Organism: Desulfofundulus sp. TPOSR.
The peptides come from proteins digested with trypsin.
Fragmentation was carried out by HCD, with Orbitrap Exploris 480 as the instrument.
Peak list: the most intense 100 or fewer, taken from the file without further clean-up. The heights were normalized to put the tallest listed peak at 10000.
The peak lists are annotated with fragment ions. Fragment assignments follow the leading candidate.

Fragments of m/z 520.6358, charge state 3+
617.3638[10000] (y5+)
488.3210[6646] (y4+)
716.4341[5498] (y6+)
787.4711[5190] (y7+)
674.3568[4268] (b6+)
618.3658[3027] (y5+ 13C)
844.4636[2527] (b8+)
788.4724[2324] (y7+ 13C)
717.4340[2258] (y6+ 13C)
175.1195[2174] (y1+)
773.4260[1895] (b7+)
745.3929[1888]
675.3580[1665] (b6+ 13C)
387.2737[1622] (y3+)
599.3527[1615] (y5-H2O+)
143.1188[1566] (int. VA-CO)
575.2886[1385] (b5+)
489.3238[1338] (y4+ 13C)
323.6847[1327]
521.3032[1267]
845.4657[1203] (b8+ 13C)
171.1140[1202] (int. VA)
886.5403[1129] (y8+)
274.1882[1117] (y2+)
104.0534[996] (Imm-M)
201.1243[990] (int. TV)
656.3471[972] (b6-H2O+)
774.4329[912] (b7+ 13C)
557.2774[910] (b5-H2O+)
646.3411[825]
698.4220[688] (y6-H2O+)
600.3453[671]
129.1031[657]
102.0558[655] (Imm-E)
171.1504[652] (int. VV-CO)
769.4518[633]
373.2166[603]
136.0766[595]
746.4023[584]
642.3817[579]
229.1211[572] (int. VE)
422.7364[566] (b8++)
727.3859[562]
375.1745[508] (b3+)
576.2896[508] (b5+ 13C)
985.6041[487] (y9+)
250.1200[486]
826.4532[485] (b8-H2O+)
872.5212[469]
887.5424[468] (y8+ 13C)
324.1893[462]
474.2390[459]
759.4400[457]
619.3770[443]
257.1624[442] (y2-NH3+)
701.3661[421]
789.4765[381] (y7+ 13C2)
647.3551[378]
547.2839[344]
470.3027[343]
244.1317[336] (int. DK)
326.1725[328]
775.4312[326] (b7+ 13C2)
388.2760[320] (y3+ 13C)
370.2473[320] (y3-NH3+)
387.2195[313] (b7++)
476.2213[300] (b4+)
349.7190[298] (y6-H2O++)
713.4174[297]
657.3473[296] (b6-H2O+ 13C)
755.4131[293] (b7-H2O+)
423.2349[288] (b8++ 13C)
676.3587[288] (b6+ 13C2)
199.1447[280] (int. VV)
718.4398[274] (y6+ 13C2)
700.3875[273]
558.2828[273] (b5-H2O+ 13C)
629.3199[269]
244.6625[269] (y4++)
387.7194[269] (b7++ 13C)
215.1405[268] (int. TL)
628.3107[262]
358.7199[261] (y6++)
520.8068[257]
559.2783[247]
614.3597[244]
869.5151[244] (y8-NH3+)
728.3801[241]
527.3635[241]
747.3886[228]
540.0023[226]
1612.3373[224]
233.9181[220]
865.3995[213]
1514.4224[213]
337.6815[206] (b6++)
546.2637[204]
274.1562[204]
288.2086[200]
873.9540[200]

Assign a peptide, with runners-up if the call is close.
MDKTVVVAVETLVR
Certainty: 99%

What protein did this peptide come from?
Small ribosomal subunit protein uS17 (rpsQ, A0A1M6G8N6, Desulfofundulus thermosubterraneus), residues 19 to 32.

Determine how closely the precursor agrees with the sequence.
Computed m/z 520.6324, giving +6.6 ppm error.

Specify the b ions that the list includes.
b3, b4, b5, b6, b7 and b8.